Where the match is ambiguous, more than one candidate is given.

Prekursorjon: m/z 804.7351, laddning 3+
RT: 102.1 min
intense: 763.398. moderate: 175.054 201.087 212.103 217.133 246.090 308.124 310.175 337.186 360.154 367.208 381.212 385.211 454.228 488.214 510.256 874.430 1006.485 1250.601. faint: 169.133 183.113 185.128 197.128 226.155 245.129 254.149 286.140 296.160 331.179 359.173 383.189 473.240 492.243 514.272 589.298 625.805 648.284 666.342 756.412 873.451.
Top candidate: ACAISGYLLGVNPFDQPGVEAYK
Conf.: strong
Alternatives: none
Mods: none
Formula: C110H166N26O33S
Backbone bonds with an ion: 10 of 22
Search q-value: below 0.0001
Protein match: Glucose-6-phosphate isomerase (pgi, A0A0B6ARQ1)
Organism: Priestia megaterium
Observed mass: 2411.183 Da
Order not shown by the fragments: A1-C2, S5-N12, P13-F14, D15-Q16, G18-V19, Y22-K23
Identified fragments: 175.054 [b2], 185.128 [int(AI)], 201.087 [int(EA)], 212.103 [int(NP)], 217.133 [int(PF-CO)], 245.129 [int(PF)], 246.090 [b3], 254.149 [int(PGV)], 286.140 [int(GVE)], 296.160 [y5-H2O²⁺], 308.124 [int(SGY)], 310.175 [y2], 331.179 [a4], 359.173 [b4], 360.154 [int(PFD)], 381.212 [y3], 383.189 [int(PGVE)], 454.228 [int(PGVEA)], 488.214 [int(PFDQ)], 492.243 [y4-H2O], 510.256 [y4], 625.805 [y11²⁺], 648.284 [b7-H2O], 666.342 [y6], 763.398 [y7], 873.451 [y8-H2O], 874.430 [y8-NH3], 1006.485 [y9], 1250.601 [y11]

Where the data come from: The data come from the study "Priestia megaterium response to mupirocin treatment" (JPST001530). The sample was obtained from Priestia megaterium NBRC 15308 = ATCC 14581. Recorded for this sample: strain: NBRC 15308 (ATCC 14581). Digestion protease: trypsin. Mass spectrometer: Q Exactive.